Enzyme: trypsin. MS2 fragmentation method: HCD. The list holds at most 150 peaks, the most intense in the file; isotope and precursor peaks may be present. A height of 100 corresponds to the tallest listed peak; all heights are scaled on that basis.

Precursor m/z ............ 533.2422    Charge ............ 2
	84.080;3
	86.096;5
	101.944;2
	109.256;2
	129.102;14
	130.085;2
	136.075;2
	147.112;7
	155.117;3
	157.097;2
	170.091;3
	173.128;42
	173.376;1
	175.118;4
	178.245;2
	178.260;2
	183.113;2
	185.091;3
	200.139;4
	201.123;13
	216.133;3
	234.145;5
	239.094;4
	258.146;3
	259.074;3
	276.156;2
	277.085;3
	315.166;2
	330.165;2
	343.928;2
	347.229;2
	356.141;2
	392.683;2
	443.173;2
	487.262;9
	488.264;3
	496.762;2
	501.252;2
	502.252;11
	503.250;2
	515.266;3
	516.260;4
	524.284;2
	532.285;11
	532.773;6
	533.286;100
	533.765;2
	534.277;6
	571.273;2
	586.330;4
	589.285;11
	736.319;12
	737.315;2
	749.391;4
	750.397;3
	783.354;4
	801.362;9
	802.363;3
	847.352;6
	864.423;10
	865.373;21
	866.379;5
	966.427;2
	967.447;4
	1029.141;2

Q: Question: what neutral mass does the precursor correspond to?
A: Neutral mass = 2 × (m/z − 1.00728) = 1064.470 Da.

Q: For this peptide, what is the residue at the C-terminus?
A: K, lysine.

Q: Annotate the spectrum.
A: 84.080 [imm. K-NH3], 86.096 [imm. L/I], 129.102 [y1-H2O], 130.085 [y1-NH3], 147.112 [y1], 157.097 [int SP-CO], 173.128 [a2], 183.113 [b2-H2O], 185.091 [int SP], 201.123 [b2], 258.146 [y2-H2O], 259.074 [int EM(+15.99)-H2O], 276.156 [y2], 277.085 [int EM(+15.99)], 330.165 [b3], 502.252 [y4], 571.273 [y5-H2O], 589.285 [y5], 736.319 [y6], 801.362 [y7-CH4SO], 802.363 [y7-CH4SO isotope], 847.352 [y7-H2O], 865.373 [y7], 866.379 [y7 isotope]

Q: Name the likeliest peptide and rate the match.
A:
#1 SLEM(+15.99)SPEEK [99%]

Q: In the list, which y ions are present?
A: y1, y2, y4, y5, y6 and y7.